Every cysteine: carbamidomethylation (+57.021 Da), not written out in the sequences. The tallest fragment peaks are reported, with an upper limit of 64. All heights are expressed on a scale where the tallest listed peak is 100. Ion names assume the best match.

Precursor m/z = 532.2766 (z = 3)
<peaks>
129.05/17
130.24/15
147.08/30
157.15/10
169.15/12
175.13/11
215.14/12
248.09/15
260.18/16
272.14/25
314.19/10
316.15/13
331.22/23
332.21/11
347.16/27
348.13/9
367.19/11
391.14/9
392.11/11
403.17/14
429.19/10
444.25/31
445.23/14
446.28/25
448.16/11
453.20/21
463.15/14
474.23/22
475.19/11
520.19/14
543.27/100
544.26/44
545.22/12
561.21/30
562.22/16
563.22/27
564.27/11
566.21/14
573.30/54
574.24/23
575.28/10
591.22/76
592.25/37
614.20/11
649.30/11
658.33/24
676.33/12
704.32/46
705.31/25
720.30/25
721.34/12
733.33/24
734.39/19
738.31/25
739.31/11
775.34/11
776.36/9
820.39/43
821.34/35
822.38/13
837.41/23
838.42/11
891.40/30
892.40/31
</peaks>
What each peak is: y1-H2O = 129.05; y1 = 147.08; a2 = 248.09; y2 = 260.18; y3-NH3 = 314.19; y3 = 331.22; y6++ = 367.19; b3 = 391.14; y4 = 444.25; y8++ = 446.28; b4 = 520.19; a5 = 563.22; y5 = 573.30; b5 = 591.22; b5 iso1 = 592.25; a6 = 676.33; b6 = 704.32; b6 iso1 = 705.31; y6 = 733.33; b7 = 775.34; y7 = 820.39; y8 = 891.40
First choice: KFDEAIASCELAIK
Confidence: 0.99
Mass error: +0.5 ppm; Backbone bonds with an ion: 11 of 13; Source protein: Glycosyl transferase, family 2 (Tery_2707, Q111C8); Location: 26-39; Protein's organism: Trichodesmium erythraeum; Precursor neutral mass: 1593.808 Da; Stretches of unproven order: K1-D3

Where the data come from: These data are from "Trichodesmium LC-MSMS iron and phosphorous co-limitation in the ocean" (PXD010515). Biological source: Trichodesmium erythraeum IMS101. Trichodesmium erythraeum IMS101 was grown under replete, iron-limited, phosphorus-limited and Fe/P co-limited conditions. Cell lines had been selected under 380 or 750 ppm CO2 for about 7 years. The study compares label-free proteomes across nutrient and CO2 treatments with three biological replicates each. Experimental condition: strain: IMS101. Peptides were generated by digestion with trypsin. Instrument used: Orbitrap Fusion. MS2 resolution: low (0.5 m/z tolerance).